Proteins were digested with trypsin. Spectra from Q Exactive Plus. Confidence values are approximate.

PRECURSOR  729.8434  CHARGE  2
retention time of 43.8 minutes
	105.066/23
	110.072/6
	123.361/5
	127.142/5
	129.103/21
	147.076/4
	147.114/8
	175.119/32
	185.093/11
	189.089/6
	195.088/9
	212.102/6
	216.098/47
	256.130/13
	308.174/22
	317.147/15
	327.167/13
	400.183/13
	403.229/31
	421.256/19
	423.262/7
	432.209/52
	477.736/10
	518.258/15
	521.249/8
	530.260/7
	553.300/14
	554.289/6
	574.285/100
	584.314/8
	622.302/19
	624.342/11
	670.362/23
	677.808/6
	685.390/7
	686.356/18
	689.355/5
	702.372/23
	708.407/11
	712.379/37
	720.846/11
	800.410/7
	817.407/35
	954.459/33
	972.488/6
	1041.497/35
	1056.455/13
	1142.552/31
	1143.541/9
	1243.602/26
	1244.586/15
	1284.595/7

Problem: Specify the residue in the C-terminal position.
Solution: Arginine, R.

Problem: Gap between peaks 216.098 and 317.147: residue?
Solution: Here the gap is 101.049, a match for threonine (T) with its residue mass of 101.048.

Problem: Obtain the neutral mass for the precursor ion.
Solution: 1457.672 Da, obtained as 2 × (m/z − 1.00728).

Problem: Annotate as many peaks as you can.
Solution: 175.119 [y1 +R], 403.229 [y3 +VE], 518.258 [y4 +D], 702.372 [y6 +AL], 817.407 [y7 +D], 954.459 [y8 +H], 477.736 [y8++], 1041.497 [y9 +S], 521.249 [y9++], 1142.552 [y10 +T], 1243.602 [y11 +T], 622.302 [y11++], 216.098 [b2 +SQ], 317.147 [b3 +T], 1056.455 [b10], 1284.595 [b12 +VE], 677.808 [y12-NH3++], 400.183 [b4-H2O], 720.846 [precursor-H2O++], 189.089 [TS internal], 110.072 [immonium H]

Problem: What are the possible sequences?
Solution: SQTTSHDALDVER
Assignment confidence: 0.99

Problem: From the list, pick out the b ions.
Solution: b2, b3, b10 and b12.

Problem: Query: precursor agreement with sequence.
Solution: By calculation the m/z is 729.8446, which means an error of -1.6 ppm.

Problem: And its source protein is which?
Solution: Coiled-coil domain-containing protein SCD2 (SCD2, Q8RWD5), residues 526 to 538; number of other genes with the same peptide: 2.

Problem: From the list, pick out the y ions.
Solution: y1, y3, y4, y6, y7, y8, y9, y10 and y11.